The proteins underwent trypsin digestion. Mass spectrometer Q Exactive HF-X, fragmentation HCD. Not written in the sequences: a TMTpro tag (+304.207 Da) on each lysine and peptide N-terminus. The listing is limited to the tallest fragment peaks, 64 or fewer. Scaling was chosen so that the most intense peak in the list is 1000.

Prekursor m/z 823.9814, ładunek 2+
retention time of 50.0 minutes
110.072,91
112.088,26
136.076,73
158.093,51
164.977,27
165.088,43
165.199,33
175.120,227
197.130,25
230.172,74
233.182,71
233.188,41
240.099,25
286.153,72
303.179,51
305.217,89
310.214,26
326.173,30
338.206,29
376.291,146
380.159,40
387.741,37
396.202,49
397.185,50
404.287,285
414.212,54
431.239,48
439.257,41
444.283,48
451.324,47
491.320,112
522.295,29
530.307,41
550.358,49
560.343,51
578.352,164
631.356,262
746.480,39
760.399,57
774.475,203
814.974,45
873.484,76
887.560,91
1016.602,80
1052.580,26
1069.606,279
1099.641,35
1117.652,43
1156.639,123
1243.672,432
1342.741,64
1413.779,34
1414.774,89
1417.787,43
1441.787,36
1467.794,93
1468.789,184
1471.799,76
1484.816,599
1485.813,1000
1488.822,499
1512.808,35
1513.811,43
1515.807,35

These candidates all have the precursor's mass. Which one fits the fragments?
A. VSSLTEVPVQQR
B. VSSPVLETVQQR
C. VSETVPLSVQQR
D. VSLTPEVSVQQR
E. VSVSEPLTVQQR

VSSPVLETVQQR, listed as B. Number of matched b and y ions: 11 for A, 17 for B, 9 for C, 9 for D and 11 for E.

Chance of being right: 99%
Peaks accounted for: 175.12: y1, 303.18: y2, 431.24: y3, 530.31: y4, 631.36: y5, 760.40: y6, 873.48: y7, 1069.61: y9, 1156.64: y10, 1243.67: y11, 404.29: b1, 491.32: b2, 578.35: b3, 774.48: b5, 887.56: b6, 1016.60: b7, 1117.65: b8, 158.09: y1-17, 286.15: y2-17, 414.21: y3-17, 1052.58: y9-17, 560.34: b3-18, 1099.64: b8-18, 376.29: a1, 550.36: a3, 746.48: a5, 814.97: precursor-18^2, 197.13: internal-PV, 310.21: internal-PVL, 439.26: internal-PVLE, 112.09: imm. R-17, 305.22: whole tag